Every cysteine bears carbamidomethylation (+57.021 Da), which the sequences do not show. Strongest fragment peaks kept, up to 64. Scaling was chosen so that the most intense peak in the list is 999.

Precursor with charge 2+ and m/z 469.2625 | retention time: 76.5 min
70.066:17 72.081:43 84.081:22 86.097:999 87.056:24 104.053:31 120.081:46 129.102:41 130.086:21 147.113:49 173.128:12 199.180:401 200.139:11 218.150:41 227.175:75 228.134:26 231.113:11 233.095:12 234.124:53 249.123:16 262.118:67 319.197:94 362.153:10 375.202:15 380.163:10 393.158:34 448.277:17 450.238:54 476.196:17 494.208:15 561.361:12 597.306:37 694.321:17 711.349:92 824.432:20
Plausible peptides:
1. LLNFMTAK 99%
PTMs: none; Monoisotopic mass: 936.5103 Da; Matched intensity: 94%; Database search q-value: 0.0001; Organism: Dicentrarchus labrax; Residues whose order the peaks leave open: none
Fragment annotation: y1 at 147.113, y2 at 218.150, y3 at 319.197, y4 at 450.238, y5 at 597.306, y6 at 711.349, y7 at 824.432, b2 at 227.175, y1-H2O at 129.102, y1-NH3 at 130.086, y2-H2O at 200.139, y6-NH3 at 694.321, a2 at 199.180, int. LN at 228.134, int. MT at 233.095, int. NF-CO at 234.124, int. NF at 262.118, int. FMT-H2O at 362.153, int. LNF at 375.202, int. FMT at 380.163, int. NFM at 393.158, int. NFMT at 494.208, K-NH3 immonium at 84.081, L/I immonium at 86.097, N immonium at 87.056, M immonium at 104.053, F immonium at 120.081

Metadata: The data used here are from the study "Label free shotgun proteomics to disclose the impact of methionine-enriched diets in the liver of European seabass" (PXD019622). The sample is from Dicentrarchus labrax. Liver protein extracted in urea/thiourea/CHAPS, 2-D cleanup, SP3 preparation, Trypsin/LysC digestion; nanoLC on 50 cm C18 EASY-Spray column coupled to Q Exactive, positive DDA top-10 HCD; TOP3 precursor-intensity label-free quantification. Recorded for this sample: material: liver; time: 85 days of feeding. Proteolysis: trypsin. Measured on Q Exactive.